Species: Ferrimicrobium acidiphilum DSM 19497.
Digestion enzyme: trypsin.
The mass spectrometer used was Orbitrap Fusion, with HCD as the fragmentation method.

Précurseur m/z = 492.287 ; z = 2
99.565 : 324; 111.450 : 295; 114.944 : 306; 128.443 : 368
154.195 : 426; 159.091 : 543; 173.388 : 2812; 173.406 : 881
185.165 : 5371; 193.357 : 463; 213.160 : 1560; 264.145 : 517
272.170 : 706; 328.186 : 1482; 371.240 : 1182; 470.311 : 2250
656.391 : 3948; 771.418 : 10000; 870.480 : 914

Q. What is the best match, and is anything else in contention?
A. {"LVDWVVPR": "99%"}

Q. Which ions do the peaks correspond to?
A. 272.170 = y2; 371.240 = y3; 470.311 = y4; 656.391 = y5; 771.418 = y6; 870.480 = y7; 213.160 = b2; 328.186 = b3; 185.165 = a2; 159.091 = imm. W

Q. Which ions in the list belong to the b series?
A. b2 and b3.

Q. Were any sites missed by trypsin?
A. No missed sites.